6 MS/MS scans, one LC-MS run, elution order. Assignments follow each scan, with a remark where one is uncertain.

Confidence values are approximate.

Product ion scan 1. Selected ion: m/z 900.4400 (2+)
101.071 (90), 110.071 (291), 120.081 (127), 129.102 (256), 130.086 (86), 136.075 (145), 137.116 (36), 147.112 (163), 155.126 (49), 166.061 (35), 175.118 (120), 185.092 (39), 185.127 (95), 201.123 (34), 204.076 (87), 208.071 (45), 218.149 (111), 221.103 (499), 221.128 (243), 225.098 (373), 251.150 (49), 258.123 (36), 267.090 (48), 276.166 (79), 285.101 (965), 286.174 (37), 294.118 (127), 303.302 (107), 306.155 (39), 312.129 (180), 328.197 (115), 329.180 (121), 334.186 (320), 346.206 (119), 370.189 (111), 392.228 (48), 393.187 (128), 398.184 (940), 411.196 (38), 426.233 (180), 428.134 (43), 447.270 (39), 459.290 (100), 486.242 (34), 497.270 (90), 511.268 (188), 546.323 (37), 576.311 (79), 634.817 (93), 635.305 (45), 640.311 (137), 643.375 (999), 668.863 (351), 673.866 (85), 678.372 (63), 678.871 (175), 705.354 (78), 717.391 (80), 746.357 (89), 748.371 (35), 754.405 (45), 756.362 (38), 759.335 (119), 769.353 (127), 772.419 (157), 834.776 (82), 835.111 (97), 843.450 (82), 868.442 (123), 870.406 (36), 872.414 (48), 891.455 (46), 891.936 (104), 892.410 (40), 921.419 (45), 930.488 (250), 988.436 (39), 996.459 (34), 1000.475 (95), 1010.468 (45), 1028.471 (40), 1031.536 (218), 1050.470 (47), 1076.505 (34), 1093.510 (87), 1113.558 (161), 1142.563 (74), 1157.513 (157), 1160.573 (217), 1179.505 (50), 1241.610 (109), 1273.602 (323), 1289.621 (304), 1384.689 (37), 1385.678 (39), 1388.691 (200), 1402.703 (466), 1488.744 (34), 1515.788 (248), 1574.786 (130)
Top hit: M(+15.99)HILEETSAEPSLQAK - almost certain
Intensity explained: 65%; Neutral mass: 1798.865 Da
Identified fragments:
101.071	imm Q
110.071	imm H
129.102	y1-H2O+
130.086	y1-NH3+
147.112	y1+
185.092	int. PS
201.123	y2-NH3+
218.149	y2+
221.103	b2-CH4SO+
251.150	int. HI
267.090	b2-H2O+
285.101	b2+
328.197	y3-H2O+
329.180	y3-NH3+
334.186	b3-CH4SO+
346.206	y3+
370.189	a3+
398.184	b3+
426.233	int. PSLQ
447.270	b4-CH4SO+
459.290	y4+
497.270	int. PSLQA
511.268	b4+
546.323	y5+
576.311	b5-CH4SO+
640.311	b5+
643.375	y6+
705.354	b6-CH4SO+
754.405	y7-H2O+
769.353	b6+
772.419	y7+
843.450	y8+
868.442	prec-CH4SO++
870.406	b7+
891.936	prec-NH3++
930.488	y9+
1000.475	a9+
1010.468	b9-H2O+
1028.471	b9+
1031.536	y10+
1093.510	b10-CH4SO+
1142.563	y11-H2O+
1157.513	b10+
1160.573	y11+
1289.621	y12+
1384.689	y13-H2O+
1385.678	y13-NH3+
1402.703	y13+
1515.788	y14+

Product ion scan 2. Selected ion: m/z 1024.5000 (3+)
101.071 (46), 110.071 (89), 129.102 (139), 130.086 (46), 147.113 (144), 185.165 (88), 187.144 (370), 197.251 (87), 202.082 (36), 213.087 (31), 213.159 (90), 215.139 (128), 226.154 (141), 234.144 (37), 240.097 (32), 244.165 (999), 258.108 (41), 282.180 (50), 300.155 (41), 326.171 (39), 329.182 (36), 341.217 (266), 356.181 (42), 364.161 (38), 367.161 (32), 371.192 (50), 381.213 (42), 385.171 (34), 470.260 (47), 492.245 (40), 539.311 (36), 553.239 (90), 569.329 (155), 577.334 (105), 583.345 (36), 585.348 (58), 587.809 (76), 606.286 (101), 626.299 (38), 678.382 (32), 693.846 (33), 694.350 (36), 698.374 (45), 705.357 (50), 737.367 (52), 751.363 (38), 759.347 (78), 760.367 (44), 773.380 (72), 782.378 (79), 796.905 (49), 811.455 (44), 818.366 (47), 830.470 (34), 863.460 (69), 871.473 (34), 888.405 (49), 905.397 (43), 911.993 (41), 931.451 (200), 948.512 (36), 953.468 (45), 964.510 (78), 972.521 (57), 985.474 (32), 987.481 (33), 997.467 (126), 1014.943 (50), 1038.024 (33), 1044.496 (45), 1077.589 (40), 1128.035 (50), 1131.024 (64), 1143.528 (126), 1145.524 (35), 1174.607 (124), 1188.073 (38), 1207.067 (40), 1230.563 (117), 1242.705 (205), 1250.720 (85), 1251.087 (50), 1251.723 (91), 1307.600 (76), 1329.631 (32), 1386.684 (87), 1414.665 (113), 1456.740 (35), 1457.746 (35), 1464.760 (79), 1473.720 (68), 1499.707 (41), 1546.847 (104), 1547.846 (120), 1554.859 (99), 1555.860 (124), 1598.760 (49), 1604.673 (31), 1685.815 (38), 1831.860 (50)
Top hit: TLNSSAASQHPEYLVSPDPEHLEPIDPK - highly likely
Intensity explained: 44%; Neutral mass: 3070.478 Da
Identified fragments:
101.071	imm Q
110.071	imm H
129.102	y1-H2O+
130.086	y1-NH3+
147.113	y1+
187.144	a2+
215.139	b2+
226.154	y2-H2O+
244.165	y2+
326.171	int. PID
329.182	b3+
364.161	int. HPE
569.329	y5+
587.809	y10++
606.286	int. PEHLE
693.846	y12++
694.350	y12++ isotope
698.374	y6+
737.367	y13++
811.455	y7+
948.512	y8+
997.467	b10+
1038.024	y18++
1131.024	b21++
1174.607	y10+
1386.684	y12+
1414.665	b26++
1473.720	y13+
1499.707	b14+
1685.815	b16+

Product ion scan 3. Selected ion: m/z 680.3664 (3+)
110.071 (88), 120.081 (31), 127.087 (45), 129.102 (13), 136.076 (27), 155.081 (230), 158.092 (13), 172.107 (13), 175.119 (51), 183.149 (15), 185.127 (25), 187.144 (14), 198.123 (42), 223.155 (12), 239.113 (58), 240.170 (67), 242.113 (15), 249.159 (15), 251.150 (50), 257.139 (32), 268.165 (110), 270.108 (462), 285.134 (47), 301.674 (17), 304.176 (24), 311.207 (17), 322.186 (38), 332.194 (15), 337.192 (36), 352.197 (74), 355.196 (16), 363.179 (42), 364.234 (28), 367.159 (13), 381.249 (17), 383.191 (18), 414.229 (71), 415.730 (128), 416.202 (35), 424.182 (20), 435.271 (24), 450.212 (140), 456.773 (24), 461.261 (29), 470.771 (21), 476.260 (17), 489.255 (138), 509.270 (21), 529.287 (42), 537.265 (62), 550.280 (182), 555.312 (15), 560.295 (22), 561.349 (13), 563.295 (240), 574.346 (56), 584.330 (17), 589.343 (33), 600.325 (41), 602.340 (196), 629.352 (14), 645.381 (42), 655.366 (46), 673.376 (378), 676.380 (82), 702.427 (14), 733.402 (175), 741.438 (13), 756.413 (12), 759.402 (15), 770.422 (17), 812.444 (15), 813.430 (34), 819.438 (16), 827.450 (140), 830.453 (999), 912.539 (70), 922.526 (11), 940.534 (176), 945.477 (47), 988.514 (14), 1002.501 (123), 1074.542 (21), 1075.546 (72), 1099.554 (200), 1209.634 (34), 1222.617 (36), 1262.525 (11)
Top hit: THIHLAPGLPGDPGIISGMR - almost certain
Intensity explained: 86%; Neutral mass: 2038.077 Da
Identified fragments:
110.071	imm H
127.087	int. PG-CO
155.081	int. PG
158.092	y1-NH3+
175.119	y1+
185.127	int. LA
223.155	int. HI-CO
239.113	b2+
251.150	int. HI
268.165	int. PGL
270.108	int. PGD
301.674	b5++
322.186	int. HLA
337.192	b6++
352.197	b3+
363.179	y3+
364.234	int. IHL
367.159	int. PGDP
381.249	int. PGII
383.191	int. LPGD
414.229	b8++
415.730	y8++
424.182	int. PGDPG
435.271	int. IHLA
450.212	y4+
461.261	a4+
470.771	b9++
489.255	b4+
537.265	int. PGLPGD
550.280	y11++
563.295	y5+
574.346	a5+
584.330	b5-H2O+
602.340	b5+
645.381	a6+
655.366	b6-H2O+
673.376	b6+
676.380	y6+
733.402	y7+
770.422	b7+
812.444	y8-H2O+
813.430	y8-NH3+
827.450	b8+
830.453	y8+
912.539	a9+
922.526	b9-H2O+
940.534	b9+
945.477	y9+
1002.501	y10+
1099.554	y11+
1209.634	b12+

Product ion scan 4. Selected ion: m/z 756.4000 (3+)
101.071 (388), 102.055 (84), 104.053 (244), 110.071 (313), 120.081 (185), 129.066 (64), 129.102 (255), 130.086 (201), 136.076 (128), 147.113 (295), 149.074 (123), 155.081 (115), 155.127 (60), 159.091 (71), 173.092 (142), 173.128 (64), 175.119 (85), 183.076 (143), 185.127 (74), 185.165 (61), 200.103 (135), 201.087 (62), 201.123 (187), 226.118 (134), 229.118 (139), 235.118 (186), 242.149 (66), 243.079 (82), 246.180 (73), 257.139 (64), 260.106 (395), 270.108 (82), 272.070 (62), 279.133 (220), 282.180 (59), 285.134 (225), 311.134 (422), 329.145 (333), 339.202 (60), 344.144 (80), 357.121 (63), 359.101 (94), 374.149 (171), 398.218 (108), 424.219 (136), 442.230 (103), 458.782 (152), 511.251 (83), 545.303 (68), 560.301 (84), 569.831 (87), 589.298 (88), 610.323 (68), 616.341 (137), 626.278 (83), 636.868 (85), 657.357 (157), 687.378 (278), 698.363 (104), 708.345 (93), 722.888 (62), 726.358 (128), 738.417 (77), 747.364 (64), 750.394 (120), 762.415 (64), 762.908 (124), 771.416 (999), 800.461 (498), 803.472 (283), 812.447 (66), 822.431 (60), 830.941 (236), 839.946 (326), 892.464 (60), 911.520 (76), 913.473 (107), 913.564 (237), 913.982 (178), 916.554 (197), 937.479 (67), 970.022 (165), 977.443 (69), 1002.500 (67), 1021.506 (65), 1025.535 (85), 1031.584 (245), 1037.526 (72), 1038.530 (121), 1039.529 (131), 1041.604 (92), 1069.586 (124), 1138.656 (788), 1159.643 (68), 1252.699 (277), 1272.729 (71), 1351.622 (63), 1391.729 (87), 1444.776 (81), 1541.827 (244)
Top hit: EAQLFHPGDLQDLSNRVTVK - almost certain
Intensity explained: 60%; Neutral mass: 2266.178 Da
Identified fragments:
101.071	imm Q
102.055	a1+
110.071	imm H
120.081	imm F
129.102	y1-H2O+
130.086	y1-NH3+
147.113	y1+
155.081	int. PG
173.092	a2+
173.128	int. LS-CO
183.076	b2-H2O+
200.103	int. AQ
201.087	b2+
201.123	int. LS
229.118	int. DL
235.118	int. HP
242.149	int. QL
246.180	y2+
257.139	int. FH-CO
270.108	int. PGD
285.134	int. FH
311.134	b3-H2O+
329.145	b3+
398.218	int. LFH
424.219	b4-H2O+
442.230	b4+
458.782	y8++
511.251	int. PGDLQ
589.298	b5+
626.278	int. PGDLQD
636.868	y11++
698.363	a6+
708.345	b6-H2O+
722.888	y13++
726.358	b6+
750.394	prec-H2O+++
762.415	y14-H2O++
762.908	y14-NH3++
771.416	y14++
803.472	y7+
830.941	y15-H2O++
839.946	y15++
913.473	y16++
913.982	y16++ isotope
916.554	y8+
970.022	y17++
977.443	b9-H2O+
1002.500	b18-H2O++
1025.535	y18-NH3++
1031.584	y9+
1159.643	y10+
1272.729	y11+
1351.622	b12+
1444.776	y13+
1541.827	y14+

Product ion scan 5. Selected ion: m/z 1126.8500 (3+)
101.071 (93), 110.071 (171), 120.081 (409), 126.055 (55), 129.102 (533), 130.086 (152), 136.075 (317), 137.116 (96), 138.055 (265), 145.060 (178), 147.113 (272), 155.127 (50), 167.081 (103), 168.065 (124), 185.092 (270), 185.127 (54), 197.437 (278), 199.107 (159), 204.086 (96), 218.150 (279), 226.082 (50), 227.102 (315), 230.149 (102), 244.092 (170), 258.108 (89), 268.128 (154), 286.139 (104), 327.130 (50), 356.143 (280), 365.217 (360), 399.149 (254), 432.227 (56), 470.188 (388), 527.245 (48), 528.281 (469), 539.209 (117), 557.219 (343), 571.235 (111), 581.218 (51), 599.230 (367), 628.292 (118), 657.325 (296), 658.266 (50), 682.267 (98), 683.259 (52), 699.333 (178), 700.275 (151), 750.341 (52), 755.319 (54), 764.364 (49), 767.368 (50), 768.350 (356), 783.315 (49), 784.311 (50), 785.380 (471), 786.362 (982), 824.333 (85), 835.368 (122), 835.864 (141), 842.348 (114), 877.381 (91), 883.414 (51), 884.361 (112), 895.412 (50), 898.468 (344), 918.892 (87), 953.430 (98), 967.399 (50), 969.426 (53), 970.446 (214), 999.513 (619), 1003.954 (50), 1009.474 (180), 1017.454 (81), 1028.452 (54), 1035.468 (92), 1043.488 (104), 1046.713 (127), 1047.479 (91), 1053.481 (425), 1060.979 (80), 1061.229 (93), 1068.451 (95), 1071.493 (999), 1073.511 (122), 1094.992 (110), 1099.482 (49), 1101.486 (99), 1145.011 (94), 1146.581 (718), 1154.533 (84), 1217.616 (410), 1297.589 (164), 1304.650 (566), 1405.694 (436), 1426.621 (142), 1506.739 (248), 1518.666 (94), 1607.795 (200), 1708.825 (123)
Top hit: KTPEGDASPSTPEEN(+0.98)ETTTTSAFTIQEYFAK - more likely than not; or KTPEGDASPSTPEENETTTTSAFTIQEYFAK via the M+1 peak - less likely
Neutral mass: 3377.528 Da
Identified fragments (first sequence):
101.071	imm Q
120.081	imm F
129.102	y1-H2O+
130.086	y1-NH3+
136.075	imm Y
147.113	y1+
167.081	int. SP-H2O
185.092	int. SP
199.107	int. TP
218.150	y2+
227.102	int. PE
230.149	b2+
244.092	int. GDA
258.108	int. QE
268.128	int. PST-H2O
286.139	int. PST
356.143	int. PEE
365.217	y3+
399.149	int. PEGD
470.188	int. PEGDA
527.245	b11-H2O++
528.281	y4+
557.219	int. PEGDAS
628.292	b6+
657.325	y5+
699.333	b7+
767.368	y6-H2O+
768.350	b8-H2O+
785.380	y6+
786.362	b8+
883.414	b9+
898.468	y7+
970.446	b10+
999.513	y8+
1053.481	b11-H2O+
1071.493	b11+
1146.581	y9+
1154.533	y20++
1217.616	y10+
1297.589	b13+
1304.650	y11+
1405.694	y12+
1426.621	b14+
1506.739	y13+
1607.795	y14+

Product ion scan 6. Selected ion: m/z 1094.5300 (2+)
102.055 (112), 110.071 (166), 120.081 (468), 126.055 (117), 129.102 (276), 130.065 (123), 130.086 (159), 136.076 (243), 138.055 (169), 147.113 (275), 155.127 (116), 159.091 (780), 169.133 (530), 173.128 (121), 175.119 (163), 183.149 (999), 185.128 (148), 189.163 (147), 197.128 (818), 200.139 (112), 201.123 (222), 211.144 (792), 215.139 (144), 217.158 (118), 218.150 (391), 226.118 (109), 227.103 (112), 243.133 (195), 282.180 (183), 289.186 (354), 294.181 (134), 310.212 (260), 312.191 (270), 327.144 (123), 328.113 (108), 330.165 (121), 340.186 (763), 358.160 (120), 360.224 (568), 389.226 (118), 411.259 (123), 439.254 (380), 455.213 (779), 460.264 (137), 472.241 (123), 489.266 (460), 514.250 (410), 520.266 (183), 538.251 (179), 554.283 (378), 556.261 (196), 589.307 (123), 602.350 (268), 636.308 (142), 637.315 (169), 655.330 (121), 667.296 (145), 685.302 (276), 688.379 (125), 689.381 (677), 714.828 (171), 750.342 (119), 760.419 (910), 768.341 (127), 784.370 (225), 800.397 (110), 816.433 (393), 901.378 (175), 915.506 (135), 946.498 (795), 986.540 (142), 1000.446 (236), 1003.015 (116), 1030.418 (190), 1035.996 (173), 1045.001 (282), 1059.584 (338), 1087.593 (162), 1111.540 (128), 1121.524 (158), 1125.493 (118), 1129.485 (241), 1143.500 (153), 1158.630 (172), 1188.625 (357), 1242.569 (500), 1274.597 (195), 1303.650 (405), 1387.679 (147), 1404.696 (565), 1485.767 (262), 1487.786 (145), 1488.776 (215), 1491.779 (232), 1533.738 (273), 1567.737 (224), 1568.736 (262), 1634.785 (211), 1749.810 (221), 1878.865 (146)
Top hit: VPLEDTETDELWASLEAAAK - almost certain
Intensity explained: 67%; Neutral mass: 2187.045 Da
Identified fragments:
102.055	imm E
129.102	y1-H2O+
130.086	y1-NH3+
147.113	y1+
159.091	imm W
169.133	a2+
183.149	int. PL-CO
197.128	b2+
200.139	y2-H2O+
201.123	y2-NH3+
211.144	int. PL
215.139	int. LE-CO
218.150	y2+
243.133	int. LE
289.186	y3+
310.212	b3+
330.165	int. SLE
340.186	int. PLE
358.160	int. LED
360.224	y4+
411.259	a4+
439.254	b4+
455.213	int. PLED
472.241	y5-NH3+
489.266	y5+
554.283	b5+
556.261	int. PLEDT
602.350	y6+
637.315	b6-H2O+
655.330	b6+
685.302	int. PLEDTE
689.381	y7+
760.419	y8+
784.370	b7+
946.498	y9+
1000.446	b9+
1035.996	y19-H2O++
1045.001	y19++
1059.584	y10+
1129.485	b10+
1188.625	y11+
1242.569	b11+
1303.650	y12+
1387.679	y13-NH3+
1404.696	y13+
1533.738	y14+
1634.785	y15+
1749.810	y16+
1878.865	y17+

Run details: The sample was sourced from Homo sapiens. Sample details: strain: HEK293; material: cells; extract: total proteome; method: SILAC labelling; fraction: 01. Protein cleavage by trypsin. These are HCD spectra.